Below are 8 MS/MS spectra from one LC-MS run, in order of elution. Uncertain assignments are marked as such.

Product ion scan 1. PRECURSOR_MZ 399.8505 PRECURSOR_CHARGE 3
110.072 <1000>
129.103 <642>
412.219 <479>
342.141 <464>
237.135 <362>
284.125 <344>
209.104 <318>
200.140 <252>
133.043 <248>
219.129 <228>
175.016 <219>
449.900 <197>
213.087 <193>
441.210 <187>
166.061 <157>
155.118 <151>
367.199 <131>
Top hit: KAPDAGGC[Carbamidomethyl]VHAD
How sure: fairly confident
Not ruled out: n/a
Calculated mass: 1196.5244 Da
Explained peaks: 342.141 = y3 | 441.210 = y4 | 200.140 = b2 | 412.219 = b4 | 209.104 = int(HA) | 213.087 = int(PD) | 237.135 = int(VH) | 284.125 = int(APD) | 110.072 = Imm-H | 133.043 = Imm-C(cam)

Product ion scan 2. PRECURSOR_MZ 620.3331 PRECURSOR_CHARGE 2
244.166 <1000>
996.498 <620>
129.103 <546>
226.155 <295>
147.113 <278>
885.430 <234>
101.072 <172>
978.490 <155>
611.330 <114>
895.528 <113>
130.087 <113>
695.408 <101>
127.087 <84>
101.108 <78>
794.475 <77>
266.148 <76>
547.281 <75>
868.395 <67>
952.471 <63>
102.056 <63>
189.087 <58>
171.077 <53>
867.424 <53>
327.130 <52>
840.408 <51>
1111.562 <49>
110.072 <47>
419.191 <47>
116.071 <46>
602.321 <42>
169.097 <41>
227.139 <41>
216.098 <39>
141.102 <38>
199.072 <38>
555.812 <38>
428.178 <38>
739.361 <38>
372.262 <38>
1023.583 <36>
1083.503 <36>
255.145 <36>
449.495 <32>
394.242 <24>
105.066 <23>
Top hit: unidentified

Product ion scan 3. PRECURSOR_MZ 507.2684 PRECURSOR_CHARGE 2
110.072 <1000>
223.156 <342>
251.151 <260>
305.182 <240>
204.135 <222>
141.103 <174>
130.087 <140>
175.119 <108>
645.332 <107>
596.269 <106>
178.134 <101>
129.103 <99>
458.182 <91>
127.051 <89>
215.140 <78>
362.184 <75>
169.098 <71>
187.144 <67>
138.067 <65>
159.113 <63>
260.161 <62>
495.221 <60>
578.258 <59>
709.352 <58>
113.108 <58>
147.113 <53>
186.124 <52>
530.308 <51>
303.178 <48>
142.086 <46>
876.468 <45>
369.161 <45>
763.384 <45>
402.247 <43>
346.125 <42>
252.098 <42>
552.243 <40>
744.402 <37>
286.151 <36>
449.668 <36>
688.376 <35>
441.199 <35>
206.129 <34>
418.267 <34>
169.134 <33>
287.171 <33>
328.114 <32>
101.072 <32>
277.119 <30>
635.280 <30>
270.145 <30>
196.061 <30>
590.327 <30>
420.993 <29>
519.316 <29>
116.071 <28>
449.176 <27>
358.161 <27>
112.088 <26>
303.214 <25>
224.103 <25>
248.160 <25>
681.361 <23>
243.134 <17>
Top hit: no reliable match

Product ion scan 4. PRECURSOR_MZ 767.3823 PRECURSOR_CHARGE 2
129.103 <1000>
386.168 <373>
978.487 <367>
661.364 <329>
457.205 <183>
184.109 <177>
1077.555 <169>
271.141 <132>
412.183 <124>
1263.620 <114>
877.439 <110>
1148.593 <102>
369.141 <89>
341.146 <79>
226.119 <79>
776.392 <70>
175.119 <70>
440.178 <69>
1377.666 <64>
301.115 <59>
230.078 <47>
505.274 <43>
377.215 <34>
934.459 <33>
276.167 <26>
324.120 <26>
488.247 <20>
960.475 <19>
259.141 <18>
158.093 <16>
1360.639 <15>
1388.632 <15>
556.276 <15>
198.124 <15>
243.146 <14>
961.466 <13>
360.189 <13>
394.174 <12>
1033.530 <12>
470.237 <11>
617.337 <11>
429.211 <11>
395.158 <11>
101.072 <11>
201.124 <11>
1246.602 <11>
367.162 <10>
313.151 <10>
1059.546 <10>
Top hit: [Carbamidomethyl]-VNDAVTTDGVQTTR
How sure: leaning
Not ruled out: n/a
Explained peaks: 175.119 = y1 | 276.167 = y2 | 377.215 = y3 | 505.274 = y4 | 661.364 = y6 | 776.392 = y7 | 877.439 = y8 | 978.487 = y9 | 1077.555 = y10 | 1148.593 = y11 | 1263.620 = y12 | 1377.666 = y13 | 271.141 = b2 | 386.168 = b3 | 457.205 = b4 | 556.276 = b5 | 158.093 = y1-NH3 | 259.141 = y2-NH3 | 360.189 = y3-NH3 | 488.247 = y4-NH3 | 960.475 = y9-H2O | 961.466 = y9-NH3 | 1059.546 = y10-H2O | 1246.602 = y12-NH3 | 1360.639 = y13-NH3 | 369.141 = b3-NH3 | 440.178 = b4-NH3 | 129.103 = a1 | 243.146 = a2 | 429.211 = a4 | 201.124 = int(VT) | 230.078 = int(ND) | 301.115 = int(NDA) | 101.072 = Imm-Q

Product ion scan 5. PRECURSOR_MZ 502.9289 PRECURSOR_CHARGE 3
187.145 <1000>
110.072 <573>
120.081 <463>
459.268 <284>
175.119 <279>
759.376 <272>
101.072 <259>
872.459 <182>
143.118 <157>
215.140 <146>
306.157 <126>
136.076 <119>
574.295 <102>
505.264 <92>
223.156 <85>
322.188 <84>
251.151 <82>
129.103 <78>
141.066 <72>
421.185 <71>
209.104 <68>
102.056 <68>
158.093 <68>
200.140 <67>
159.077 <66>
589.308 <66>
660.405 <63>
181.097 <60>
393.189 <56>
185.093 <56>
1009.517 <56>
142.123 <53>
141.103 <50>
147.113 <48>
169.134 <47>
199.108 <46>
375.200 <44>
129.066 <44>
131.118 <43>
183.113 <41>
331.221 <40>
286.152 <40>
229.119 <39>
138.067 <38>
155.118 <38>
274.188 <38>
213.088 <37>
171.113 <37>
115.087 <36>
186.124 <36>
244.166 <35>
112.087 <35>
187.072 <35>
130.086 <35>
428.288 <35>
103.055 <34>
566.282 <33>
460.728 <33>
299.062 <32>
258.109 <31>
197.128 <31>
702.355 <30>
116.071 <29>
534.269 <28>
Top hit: TLDPAHLGQN[Deamidated]GVQR
How sure: confident
Not ruled out: n/a
Calculated mass: 1505.7587 Da
Explained peaks: 175.119 = y1 | 459.268 = y4 | 574.295 = y5 | 702.355 = y6 | 759.376 = y7 | 872.459 = y8 | 1009.517 = y9 | 505.264 = y9^2 | 589.308 = y11^2 | 215.140 = b2 | 158.093 = y1-NH3 | 286.152 = y2-NH3 | 197.128 = b2-H2O | 187.145 = a2 | 143.118 = int(LG-CO) | 171.113 = int(LG) | 185.093 = int(DP-CO) | 209.104 = int(AH) | 213.088 = int(DP) | 223.156 = int(HL-CO) | 229.119 = int(LD) | 251.151 = int(HL) | 306.157 = int(PAH) | 322.188 = int(AHL) | 421.185 = int(DPAH) | 101.072 = Imm-Q | 110.072 = Imm-H | 112.087 = Imm-R-NH3

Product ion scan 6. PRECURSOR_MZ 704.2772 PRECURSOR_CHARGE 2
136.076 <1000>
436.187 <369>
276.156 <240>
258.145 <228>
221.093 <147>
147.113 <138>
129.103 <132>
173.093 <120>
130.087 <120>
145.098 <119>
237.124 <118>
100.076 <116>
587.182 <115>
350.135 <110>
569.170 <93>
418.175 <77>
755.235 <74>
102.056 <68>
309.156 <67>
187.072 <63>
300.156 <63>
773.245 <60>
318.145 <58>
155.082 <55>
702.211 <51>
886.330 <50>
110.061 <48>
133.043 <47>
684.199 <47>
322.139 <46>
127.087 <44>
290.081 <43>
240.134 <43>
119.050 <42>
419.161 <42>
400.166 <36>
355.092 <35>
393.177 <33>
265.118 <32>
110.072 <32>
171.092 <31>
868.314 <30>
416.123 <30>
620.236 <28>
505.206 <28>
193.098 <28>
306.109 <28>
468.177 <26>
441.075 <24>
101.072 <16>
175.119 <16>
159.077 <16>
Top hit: ATYGELADC[Trioxidation]C[Carbamidomethyl]EK
How sure: fairly confident
Not ruled out: n/a
Calculated mass: 1406.5330 Da
Explained peaks: 147.113 = y1 | 276.156 = y2 | 436.187 = y3 | 587.182 = y4 | 702.211 = y5 | 773.245 = y6 | 886.330 = y7 | 173.093 = b2 | 393.177 = b4 | 129.103 = y1-H2O | 130.087 = y1-NH3 | 258.145 = y2-H2O | 418.175 = y3-H2O | 419.161 = y3-NH3 | 569.170 = y4-H2O | 684.199 = y5-H2O | 755.235 = y6-H2O | 868.314 = y7-H2O | 155.082 = b2-H2O | 318.145 = b3-H2O | 145.098 = a2 | 159.077 = int(GE-CO) | 187.072 = int(GE) | 193.098 = int(YG-CO) | 221.093 = int(YG) | 237.124 = int(TY-CO) | 265.118 = int(TY) | 290.081 = int(C[Carbamidomethyl]E) | 300.156 = int(GEL) | 322.139 = int(TYG) | 350.135 = int(YGE) | 441.075 = int(C[Trioxidation]C[Carbamidomethyl]E) | 102.056 = Imm-E | 133.043 = Imm-C(cam) | 136.076 = Imm-Y

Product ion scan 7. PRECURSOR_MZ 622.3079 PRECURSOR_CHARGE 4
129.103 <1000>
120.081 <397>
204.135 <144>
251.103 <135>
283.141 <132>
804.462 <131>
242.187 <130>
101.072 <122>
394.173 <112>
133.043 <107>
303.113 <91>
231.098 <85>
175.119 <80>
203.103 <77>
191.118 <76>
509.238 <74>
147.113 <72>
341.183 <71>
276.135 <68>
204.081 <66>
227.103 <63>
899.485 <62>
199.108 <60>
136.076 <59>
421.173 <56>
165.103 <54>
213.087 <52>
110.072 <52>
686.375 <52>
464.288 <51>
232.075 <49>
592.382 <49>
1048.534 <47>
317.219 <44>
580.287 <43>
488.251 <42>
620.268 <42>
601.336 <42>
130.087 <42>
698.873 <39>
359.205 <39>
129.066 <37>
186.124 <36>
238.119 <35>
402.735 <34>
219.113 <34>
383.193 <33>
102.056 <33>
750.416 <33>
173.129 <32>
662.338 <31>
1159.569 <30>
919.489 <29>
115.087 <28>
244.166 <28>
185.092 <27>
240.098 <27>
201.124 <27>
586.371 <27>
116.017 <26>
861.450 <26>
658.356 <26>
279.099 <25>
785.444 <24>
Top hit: LKPEPD[Dehydrated]AQC[Carbamidomethyl]AAFQEDPDKFLGK
How sure: leaning
Not ruled out: LKPE[Dehydrated]PDAQC[Carbamidomethyl]AAFQEDPDKFLGK - doubtful
The fragments leave the site open.
Explained peaks (first sequence): 147.113 = y1 | 204.135 = y2 | 317.219 = y3 | 464.288 = y4 | 592.382 = y5 | 804.462 = y7 | 402.735 = y7^2 | 919.489 = y8 | 1048.534 = y9 | 242.187 = b2 | 861.450 = b8 | 129.103 = y1-H2O | 130.087 = y1-NH3 | 186.124 = y2-H2O | 1159.569 = y10-NH3 | 580.287 = y10-NH3^2 | 303.113 = int(C[Carbamidomethyl]AA) | 341.183 = int(PDK) | 394.173 = int(PD[Dehydrated]AQ) | 421.173 = int(PEPD[Dehydrated]) | 488.251 = int(PDKF) | 601.336 = int(PDKFL) | 620.268 = int(PEPD[Dehydrated]AQ) | 658.356 = int(PDKFLG) | 101.072 = Imm-Q | 102.056 = Imm-E | 120.081 = Imm-F | 133.043 = Imm-C(cam)

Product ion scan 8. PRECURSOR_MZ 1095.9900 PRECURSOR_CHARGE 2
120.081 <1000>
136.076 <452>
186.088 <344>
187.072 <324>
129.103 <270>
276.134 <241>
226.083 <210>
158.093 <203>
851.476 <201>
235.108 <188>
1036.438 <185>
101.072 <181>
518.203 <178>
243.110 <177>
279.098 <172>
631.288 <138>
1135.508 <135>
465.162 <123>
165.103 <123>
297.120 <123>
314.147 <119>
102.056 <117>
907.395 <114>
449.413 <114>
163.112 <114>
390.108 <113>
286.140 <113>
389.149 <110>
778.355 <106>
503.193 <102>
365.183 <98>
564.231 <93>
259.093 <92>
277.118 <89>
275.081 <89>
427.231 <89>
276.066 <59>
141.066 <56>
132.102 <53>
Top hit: KNC[Carbamidomethyl]DLFEEVGEYDFQNAL
How sure: fairly confident
Not ruled out: n/a
Calculated mass: 2189.9575 Da
Explained peaks: 132.102 = y1 | 518.203 = b4 | 631.288 = b5 | 778.355 = b6 | 907.395 = b7 | 1036.438 = b8 | 1135.508 = b9 | 427.231 = y4-H2O | 286.140 = int(EVG) | 314.147 = int(QNA) | 389.149 = int(C[Carbamidomethyl]DL) | 390.108 = int(NC[Carbamidomethyl]D) | 465.162 = int(GEYD) | 503.193 = int(NC[Carbamidomethyl]DL) | 101.072 = Imm-Q | 102.056 = Imm-E | 120.081 = Imm-F | 136.076 = Imm-Y

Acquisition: Biological source: Equus caballus. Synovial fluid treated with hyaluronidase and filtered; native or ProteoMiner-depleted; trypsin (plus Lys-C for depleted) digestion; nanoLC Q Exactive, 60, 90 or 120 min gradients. The sample: material: synovial fluid; extract: native (no depletion). The digestion used trypsin. Measurements were performed with Q Exactive as the instrument.